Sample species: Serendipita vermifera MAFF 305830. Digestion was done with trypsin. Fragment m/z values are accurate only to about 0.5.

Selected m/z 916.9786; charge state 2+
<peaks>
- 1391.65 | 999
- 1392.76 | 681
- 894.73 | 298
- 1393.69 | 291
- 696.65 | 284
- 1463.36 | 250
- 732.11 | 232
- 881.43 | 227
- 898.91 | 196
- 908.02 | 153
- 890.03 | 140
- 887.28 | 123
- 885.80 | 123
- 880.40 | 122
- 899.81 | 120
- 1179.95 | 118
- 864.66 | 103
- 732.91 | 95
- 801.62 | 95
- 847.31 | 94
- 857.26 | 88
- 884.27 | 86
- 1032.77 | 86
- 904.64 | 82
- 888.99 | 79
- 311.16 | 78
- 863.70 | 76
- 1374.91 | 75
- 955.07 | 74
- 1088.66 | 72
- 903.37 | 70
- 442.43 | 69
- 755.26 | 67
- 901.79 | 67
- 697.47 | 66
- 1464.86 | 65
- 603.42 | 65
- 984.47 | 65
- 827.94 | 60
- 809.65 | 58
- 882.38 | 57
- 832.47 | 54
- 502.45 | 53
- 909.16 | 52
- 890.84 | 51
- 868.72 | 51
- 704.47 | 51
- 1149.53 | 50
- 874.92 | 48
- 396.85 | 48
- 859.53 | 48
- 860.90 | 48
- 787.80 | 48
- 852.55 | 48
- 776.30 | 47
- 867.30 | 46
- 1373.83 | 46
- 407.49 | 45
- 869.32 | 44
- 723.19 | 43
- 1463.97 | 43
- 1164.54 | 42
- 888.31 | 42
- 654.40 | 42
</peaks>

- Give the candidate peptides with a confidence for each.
  LGSIAPDFEAQTTAGNIK - high

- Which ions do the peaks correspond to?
  502.45 = y5, 603.42 = y6, 704.47 = y7, 1032.77 = y10, 1179.95 = y11, 1391.65 = y13, 696.65 = y13++, 732.11 = y14++, 442.43 = b5, 654.40 = b7, 801.62 = b8, 1373.83 = y13-H2O, 908.02 = precursor-H2O++, 1392.76 = y13 isotope

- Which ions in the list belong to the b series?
  b5, b7 and b8.

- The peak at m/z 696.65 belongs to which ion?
  The ion observed at m/z 696.65 is y13++. It represents the last 13 residues (PDFEAQTTAGNIK), charge 2+.